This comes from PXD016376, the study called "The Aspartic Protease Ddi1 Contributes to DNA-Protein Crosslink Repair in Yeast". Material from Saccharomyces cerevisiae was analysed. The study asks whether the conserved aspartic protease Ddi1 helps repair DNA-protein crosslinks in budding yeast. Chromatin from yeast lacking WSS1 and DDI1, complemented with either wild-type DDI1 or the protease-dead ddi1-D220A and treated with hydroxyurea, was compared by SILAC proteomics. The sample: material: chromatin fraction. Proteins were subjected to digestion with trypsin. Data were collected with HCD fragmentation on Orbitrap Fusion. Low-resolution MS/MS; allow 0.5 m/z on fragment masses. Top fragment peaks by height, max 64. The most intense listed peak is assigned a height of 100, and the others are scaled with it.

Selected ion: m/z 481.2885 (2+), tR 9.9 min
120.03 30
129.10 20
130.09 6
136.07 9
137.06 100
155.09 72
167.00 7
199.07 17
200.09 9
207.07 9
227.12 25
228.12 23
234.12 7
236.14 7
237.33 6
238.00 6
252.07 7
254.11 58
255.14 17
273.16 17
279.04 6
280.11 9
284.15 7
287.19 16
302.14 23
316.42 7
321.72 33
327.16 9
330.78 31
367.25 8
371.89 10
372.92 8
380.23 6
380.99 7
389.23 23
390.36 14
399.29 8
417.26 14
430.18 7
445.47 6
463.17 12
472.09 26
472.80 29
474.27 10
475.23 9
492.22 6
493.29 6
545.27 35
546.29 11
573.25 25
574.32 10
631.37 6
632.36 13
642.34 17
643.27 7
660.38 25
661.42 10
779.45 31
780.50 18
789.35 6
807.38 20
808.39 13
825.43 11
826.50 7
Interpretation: R[Label:13C(6)15N(4)]LHGVSFK[Label:13C(6)15N(2)]
Probability correct: 99%
PTMs: a heavy SILAC label on R1 and a heavy SILAC label on K8; Molecular formula: C31[13C]12H70N8[15N]6O10; Theoretical neutral mass: 960.5624 Da; Precursor error: +0.0 ppm; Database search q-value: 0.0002; Stretches of unproven order: R1-L2
What each peak is: 137.06 -> y1-H2O, 155.09 -> y1, 545.27 -> y5, 330.78 -> b6^2, 120.03 -> imm F, 660.38 -> b6, 573.25 -> b5, 389.23 -> y3 or a3, 302.14 -> y2, 807.38 -> b7, 273.16 -> y5^2, 642.34 -> b6-H2O, 417.26 -> b3, 632.36 -> a6, 808.39 -> b7+i, 546.29 -> y5+i, 474.27 -> b4, 574.32 -> b5+i, 661.42 -> b6+i, 280.11 -> b2, 399.29 -> b3-H2O, 252.07 -> a2, 284.15 -> y2-H2O, 789.35 -> b7-H2O